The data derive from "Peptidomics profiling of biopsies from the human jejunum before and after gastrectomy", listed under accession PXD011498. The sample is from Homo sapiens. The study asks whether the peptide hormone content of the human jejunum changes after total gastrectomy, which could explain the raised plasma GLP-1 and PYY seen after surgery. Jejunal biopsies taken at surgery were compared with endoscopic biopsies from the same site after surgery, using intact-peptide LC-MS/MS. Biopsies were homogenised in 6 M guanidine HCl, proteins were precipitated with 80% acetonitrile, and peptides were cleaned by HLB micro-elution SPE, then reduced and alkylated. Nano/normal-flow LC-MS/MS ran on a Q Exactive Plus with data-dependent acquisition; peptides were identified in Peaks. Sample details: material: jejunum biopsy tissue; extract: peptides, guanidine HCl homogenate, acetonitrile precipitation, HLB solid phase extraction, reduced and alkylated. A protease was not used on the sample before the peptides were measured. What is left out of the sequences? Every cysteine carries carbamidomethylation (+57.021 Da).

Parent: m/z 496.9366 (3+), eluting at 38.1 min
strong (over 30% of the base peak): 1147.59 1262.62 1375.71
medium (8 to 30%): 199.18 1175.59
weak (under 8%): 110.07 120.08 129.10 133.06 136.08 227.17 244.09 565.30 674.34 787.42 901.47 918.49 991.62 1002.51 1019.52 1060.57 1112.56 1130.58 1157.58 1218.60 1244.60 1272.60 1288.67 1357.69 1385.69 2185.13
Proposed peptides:
1. LLDQTNLCRLRS - 90%
Mods: only the fixed ones | Matched intensity: 81% | Bonds covered: 4 of 11 | From protein: Gastric inhibitory polypeptide (GIP, P09681) | Residues: 141-152 | Taxon: Homo sapiens | Order not shown by the fragments: Q4-T5, N6-S12
Peak identities:
199.18 a2
227.17 b2
244.09 DQ internal
565.30 y9-H2O++
674.34 y5-NH3
787.42 y6-NH3
901.47 y7-NH3
918.49 y7
1002.51 y8-NH3
1130.58 y9-NH3
1147.59 y9
1262.62 y10
1357.69 y11-H2O
1375.71 y11